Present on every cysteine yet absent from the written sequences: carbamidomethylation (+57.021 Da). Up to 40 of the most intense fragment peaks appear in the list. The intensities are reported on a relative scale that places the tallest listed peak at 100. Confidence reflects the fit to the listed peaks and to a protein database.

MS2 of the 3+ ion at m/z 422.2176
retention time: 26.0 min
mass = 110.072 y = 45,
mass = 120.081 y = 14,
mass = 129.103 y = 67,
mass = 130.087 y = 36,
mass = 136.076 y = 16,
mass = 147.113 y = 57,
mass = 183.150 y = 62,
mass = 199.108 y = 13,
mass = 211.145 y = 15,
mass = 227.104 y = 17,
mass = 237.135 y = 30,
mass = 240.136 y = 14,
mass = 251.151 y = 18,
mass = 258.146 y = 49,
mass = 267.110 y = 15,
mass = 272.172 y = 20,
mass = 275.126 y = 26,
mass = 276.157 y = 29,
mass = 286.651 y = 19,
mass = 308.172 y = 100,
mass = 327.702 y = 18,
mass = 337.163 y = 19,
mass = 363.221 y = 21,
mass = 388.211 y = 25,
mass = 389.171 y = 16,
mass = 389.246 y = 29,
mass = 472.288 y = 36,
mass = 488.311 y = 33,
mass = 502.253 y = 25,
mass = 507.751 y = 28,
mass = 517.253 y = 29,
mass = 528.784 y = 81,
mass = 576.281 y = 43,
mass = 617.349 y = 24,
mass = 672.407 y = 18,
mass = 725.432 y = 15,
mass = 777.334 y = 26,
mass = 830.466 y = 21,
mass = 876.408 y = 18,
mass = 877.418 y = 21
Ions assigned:
immonium H	110.07
y1-H2O	129.10
y1-NH3	130.09
y1	147.11
b2	251.15
y2-H2O	258.15
int HE	267.11
int HH	275.13
y2	276.16
b3	388.21
b6 2+	389.17
y3	389.25
y4	488.31
y8 2+	507.75
b4	517.25
y9 2+	576.28
y5	617.35
b6	777.33
b7	876.41
First choice: IHHEMQ[+0.9840]VLEK (almost certain)
PTMs: deamidation on Q6; Theoretical neutral mass: 1263.6282 Da; Precursor mass error: +2.2 ppm; Protein: Mediator of RNA polymerase II transcription subunit 4 (MED4, Q9NPJ6); Protein positions: 89-98; Species: Homo sapiens; Neutral mass: 1263.631 Da; Order not shown by the fragments: none

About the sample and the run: Sampled organism(s): Homo sapiens. Digestion protease: trypsin. Fragment ions were generated by HCD.